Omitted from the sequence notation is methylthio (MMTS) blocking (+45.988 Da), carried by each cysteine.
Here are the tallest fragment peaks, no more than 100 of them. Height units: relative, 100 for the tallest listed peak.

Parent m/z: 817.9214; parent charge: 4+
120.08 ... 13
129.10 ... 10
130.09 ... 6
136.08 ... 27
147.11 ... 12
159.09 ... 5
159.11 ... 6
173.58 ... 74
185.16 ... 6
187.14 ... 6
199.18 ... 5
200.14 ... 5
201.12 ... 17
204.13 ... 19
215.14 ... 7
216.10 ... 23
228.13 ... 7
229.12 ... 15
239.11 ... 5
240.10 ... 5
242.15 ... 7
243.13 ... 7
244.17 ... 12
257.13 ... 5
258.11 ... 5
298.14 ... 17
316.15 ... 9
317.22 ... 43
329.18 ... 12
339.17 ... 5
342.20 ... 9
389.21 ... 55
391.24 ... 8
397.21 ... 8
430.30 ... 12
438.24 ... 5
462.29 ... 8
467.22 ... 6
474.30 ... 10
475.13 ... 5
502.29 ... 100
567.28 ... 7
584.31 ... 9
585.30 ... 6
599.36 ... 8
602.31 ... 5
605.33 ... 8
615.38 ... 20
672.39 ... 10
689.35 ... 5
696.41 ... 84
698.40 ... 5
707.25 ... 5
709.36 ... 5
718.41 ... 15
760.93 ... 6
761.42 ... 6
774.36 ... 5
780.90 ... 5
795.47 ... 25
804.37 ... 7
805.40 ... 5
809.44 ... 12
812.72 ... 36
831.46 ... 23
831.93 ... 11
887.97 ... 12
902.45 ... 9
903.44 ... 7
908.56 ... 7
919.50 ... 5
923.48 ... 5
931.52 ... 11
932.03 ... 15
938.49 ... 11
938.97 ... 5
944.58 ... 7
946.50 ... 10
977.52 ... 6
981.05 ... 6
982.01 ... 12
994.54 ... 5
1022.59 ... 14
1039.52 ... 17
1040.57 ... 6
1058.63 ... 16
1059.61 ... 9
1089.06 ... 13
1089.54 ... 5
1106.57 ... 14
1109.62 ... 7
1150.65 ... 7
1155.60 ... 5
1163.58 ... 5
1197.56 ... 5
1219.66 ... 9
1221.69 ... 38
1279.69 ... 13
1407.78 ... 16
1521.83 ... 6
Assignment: TNLSSVSDCVQQVVELLQEQNIVPHTTIK (confidence 0.99)
Calculated mass: 3267.6479 Da
Error: +2.6 ppm
Share of listed intensity explained: 24%
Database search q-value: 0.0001
Observed mass: 3267.656 Da
What each peak is:
y1-H2O+	129.10
y1-NH3+	130.09
y1+	147.11
b2+	216.10
b3+	329.18
internal-VEL	342.20
y4+	462.29
b6-H2O+	584.31
b6-NH3+	585.30
y5+	599.36
b6+	602.31
b7+	689.35
y6+	696.41
y13++	760.93
y7+	795.47
b8+	804.37
y8+	908.56
y16++	931.52
y17++	981.05
y9+	1022.59
y10+	1150.65
y11+	1279.69
y12+	1407.78

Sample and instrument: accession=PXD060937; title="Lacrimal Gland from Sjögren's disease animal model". Species of origin: Mus musculus. Protease for the digest: trypsin. Acquired on Orbitrap Fusion ETD with HCD.